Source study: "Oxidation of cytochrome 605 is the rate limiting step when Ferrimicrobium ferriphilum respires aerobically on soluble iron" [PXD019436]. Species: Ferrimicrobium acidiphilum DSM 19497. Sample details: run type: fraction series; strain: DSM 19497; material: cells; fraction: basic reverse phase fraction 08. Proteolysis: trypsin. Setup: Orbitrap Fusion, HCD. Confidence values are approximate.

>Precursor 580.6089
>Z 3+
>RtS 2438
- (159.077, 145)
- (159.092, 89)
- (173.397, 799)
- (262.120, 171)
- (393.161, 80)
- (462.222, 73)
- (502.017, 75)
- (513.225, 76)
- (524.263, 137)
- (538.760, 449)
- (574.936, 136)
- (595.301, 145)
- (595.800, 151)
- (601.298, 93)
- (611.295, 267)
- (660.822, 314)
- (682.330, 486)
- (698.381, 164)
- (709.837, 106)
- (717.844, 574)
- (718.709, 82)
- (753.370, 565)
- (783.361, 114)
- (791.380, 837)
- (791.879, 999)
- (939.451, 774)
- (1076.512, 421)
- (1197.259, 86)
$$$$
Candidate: GTFNMIHWAASYWR
Estimated confidence: firm, 99%
Alternatives: none in contention
Elemental formula: C82H110N22O19S | Theoretical neutral mass: 1738.8038 Da | Explained intensity: 82% | Species: Ferrimicrobium acidiphilum | Neutral mass: 1738.805 Da | Residues the ladder does not order: G1-T2, Y12-W13
Annotation: b2 = 159.077, W immonium = 159.092, FN internal = 262.120, FNM internal = 393.161, y3 = 524.263, y8++ = 538.760, p-NH3+++ = 574.936, y9++ = 595.301, y9++ isotope = 595.800, y4 = 611.295, y10++ = 660.822, y5 = 682.330, y11++ = 717.844, y6 = 753.370, b13++ = 783.361, y12++ = 791.380, y12++ isotope = 791.879, y7 = 939.451, y8 = 1076.512